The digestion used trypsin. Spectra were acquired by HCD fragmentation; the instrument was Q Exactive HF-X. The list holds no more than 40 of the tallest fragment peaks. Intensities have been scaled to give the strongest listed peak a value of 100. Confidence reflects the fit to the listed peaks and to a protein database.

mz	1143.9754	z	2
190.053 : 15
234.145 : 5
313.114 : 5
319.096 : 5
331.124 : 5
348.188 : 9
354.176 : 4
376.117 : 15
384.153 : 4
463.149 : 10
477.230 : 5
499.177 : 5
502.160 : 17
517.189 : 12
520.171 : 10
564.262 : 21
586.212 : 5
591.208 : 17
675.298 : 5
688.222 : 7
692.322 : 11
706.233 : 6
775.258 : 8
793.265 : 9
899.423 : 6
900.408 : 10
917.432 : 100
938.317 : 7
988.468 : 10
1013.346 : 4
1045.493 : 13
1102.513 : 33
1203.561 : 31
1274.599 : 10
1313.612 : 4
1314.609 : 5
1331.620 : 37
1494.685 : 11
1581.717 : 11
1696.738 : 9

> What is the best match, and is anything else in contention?
(ac)-M(ox)EGSGADSYGATGGAPQQSENSK
ID confidence: 0.99

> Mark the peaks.
* 190.05 = b1
* 234.15 = y2
* 313.11 = int SEN-H2O
* 319.10 = b2
* 331.12 = int SEN
* 348.19 = y3
* 354.18 = int PQQ
* 376.12 = b3
* 463.15 = b4
* 477.23 = y4
* 502.16 = b5-H2O
* 520.17 = b5
* 564.26 = y5
* 591.21 = b6
* 675.30 = y6-NH3
* 688.22 = b7-H2O
* 692.32 = y6
* 706.23 = b7
* 775.26 = b8-H2O
* 793.27 = b8
* 899.42 = y8-H2O
* 900.41 = y8-NH3
* 917.43 = y8
* 938.32 = b9-H2O
* 988.47 = y9
* 1013.35 = b10
* 1045.49 = y10
* 1102.51 = y11
* 1203.56 = y12
* 1274.60 = y13
* 1313.61 = y14-H2O
* 1314.61 = y14-H2O+i
* 1331.62 = y14
* 1494.69 = y15
* 1581.72 = y16
* 1696.74 = y17

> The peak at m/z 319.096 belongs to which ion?
The peak at m/z 319.096 belongs to b2, i.e. the first 2 residues (ME), charge 1+.